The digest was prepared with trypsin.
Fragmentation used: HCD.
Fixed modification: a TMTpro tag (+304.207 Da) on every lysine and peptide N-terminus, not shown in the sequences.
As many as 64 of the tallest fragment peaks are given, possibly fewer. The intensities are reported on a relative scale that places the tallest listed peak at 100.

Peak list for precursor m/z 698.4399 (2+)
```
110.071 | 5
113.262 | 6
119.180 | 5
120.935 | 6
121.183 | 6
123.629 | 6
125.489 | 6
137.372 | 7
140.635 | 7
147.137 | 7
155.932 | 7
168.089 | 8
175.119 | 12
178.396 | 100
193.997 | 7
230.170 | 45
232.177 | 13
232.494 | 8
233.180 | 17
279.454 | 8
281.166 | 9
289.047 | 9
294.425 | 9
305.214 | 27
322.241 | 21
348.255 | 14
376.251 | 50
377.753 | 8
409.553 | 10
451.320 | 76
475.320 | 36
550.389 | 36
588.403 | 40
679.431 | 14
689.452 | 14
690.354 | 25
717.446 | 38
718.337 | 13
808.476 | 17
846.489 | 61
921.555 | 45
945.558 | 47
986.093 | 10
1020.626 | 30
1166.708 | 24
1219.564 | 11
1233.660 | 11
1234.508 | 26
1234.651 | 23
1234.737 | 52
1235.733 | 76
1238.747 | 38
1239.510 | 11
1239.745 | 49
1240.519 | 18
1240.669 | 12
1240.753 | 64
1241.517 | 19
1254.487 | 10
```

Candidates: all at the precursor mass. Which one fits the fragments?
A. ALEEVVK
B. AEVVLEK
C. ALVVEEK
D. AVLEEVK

D
Counting the matched b and y ions gives 6 for A, 4 for B, 6 for C and 12 for D.

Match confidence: very high, 99%
Peak annotations: [(305.214, "tag ion"), (348.255, "a1"), (376.251, "b1"), (451.320, "y1"), (475.320, "b2"), (550.389, "y2"), (588.403, "b3"), (679.431, "y3"), (689.452, "a4"), (717.446, "b4"), (808.476, "y4"), (846.489, "b5"), (921.555, "y5"), (945.558, "b6"), (1020.626, "y6")]